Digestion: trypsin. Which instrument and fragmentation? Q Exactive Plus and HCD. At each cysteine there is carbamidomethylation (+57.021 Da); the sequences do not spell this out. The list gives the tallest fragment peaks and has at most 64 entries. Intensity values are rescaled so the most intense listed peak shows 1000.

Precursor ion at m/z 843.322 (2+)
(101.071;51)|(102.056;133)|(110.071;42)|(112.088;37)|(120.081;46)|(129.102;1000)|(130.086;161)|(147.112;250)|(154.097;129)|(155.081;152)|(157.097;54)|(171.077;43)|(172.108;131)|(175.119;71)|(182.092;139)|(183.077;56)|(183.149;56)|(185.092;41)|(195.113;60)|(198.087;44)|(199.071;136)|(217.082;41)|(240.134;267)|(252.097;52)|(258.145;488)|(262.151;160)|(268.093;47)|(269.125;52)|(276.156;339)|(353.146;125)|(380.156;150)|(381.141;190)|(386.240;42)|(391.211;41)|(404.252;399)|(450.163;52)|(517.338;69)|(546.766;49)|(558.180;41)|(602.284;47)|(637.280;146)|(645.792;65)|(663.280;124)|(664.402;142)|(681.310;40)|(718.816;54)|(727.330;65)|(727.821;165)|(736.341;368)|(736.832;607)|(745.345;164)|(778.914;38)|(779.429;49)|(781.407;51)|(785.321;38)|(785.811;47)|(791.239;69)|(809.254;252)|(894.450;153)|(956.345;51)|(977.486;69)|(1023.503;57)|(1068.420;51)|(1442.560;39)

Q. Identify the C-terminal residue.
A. Lysine, i.e. K.

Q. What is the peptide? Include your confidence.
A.
1) QAS(+79.97)ES(+79.97)EDDFIKEK, 0.99

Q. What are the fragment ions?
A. a1 101.071 | E immonium 102.056 | F immonium 120.081 | y1-H2O 129.102 | y1-NH3 130.086 | y1 147.112 | a2 172.108 | b2-H2O 182.092 | b2-NH3 183.077 | y2-H2O 258.145 | b3-H3PO4 269.125 | y2 276.156 | y3-H2O 386.240 | y3 404.252 | y4 517.338 | y9-H3PO4^2 546.766 | y5 664.402 | y6 779.429 | y7 894.450 | y8 1023.503

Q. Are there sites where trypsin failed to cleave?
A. Cleavage was missed after K11, for a total of 1.